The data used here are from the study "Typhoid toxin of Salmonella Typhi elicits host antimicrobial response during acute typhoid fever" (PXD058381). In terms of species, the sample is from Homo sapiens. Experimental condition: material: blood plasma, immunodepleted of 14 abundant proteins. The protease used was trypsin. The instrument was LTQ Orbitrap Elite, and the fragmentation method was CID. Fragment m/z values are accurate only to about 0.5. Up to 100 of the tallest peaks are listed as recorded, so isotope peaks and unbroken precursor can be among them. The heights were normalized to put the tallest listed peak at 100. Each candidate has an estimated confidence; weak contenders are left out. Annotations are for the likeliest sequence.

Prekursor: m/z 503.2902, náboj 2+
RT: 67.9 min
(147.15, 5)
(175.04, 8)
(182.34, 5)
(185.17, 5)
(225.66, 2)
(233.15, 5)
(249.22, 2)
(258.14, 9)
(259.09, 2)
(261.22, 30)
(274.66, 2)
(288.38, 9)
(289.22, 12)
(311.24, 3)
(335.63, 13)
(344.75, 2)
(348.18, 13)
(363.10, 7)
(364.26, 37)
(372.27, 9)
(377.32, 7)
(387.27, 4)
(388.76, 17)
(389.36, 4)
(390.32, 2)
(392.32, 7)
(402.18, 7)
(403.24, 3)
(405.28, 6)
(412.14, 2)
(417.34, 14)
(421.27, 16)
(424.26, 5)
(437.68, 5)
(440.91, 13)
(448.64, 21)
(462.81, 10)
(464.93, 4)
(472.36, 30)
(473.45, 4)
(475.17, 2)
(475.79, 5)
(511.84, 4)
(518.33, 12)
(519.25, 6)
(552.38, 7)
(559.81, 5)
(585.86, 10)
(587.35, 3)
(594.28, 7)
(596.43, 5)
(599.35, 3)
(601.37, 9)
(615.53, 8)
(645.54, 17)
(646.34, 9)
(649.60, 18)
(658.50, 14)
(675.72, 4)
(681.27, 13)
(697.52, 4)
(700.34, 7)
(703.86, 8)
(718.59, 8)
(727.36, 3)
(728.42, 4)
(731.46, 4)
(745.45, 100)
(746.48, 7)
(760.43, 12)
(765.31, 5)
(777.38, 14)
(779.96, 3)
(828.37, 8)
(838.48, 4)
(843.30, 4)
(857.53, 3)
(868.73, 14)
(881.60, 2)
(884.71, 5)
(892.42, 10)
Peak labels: y1 at 175.04 | a2 at 233.15 | b2 at 261.22 | y2 at 288.38 | b3 at 348.18 | y7-H2O 2+ at 364.26 | b4-H2O at 387.27 | b4 at 405.28 | y3 at 417.34 | b5 at 518.33 | y5 at 601.37 | y6 at 658.50 | b7-H2O at 700.34 | y7-H2O at 727.36 | y7-NH3 at 728.42 | y7 at 745.45 | y7 13C at 746.48 | y8 at 892.42
What it could be:
  LFSGLAELR (99%)
Elemental formula: C46H76N12O13
Calculated mass: 1004.5655 Da
Precursor mass error: +0.4 ppm
Bonds covered: 8 of 8
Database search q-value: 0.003
Measured neutral mass: 1004.566 Da